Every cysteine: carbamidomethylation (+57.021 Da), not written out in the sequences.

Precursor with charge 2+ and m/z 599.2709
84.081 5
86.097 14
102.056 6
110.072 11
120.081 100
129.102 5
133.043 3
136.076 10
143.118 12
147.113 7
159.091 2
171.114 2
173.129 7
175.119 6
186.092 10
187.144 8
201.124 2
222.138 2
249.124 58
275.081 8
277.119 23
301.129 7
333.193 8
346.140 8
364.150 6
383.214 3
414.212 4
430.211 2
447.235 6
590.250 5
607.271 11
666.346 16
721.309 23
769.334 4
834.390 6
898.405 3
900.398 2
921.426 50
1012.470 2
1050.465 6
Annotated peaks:
- K-NH3 immonium, 84.081
- L/I immonium, 86.097
- E immonium, 102.056
- F immonium, 120.081
- y1-H2O, 129.102
- C(cam) immonium, 133.043
- y1, 147.113
- W immonium, 159.091
- int(SL-CO), 173.129
- int(SL), 201.124
- a2, 249.124
- int(NC), 275.081
- b2, 277.119
- int(NW), 301.129
- y2, 333.193
- b3-H2O, 346.140
- b3, 364.150
- y3-NH3, 430.211
- y3, 447.235
- y4, 607.271
- y5, 721.309
- y6, 834.390
- y7, 921.426
- y8, 1050.465
Match: FESLNCNWK 0.99
Error: -1.0 ppm; Neutral mass: 1196.527 Da; Order not fixed by the main ion series: none

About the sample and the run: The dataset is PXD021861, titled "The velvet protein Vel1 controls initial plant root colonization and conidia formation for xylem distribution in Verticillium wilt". Material from Verticillium dahliae JR2 was analysed. Recorded for this sample: strain: JR2; material: mycelium; medium: potato dextrose medium; time: 72 h growth; extract: GFP-Trap affinity pull-down. Protease for the digest: trypsin. Measurements were performed with Q Exactive HF as the instrument. The peak lists were processed by MaxQuant, which moves fragments of known charge to their 1+ m/z.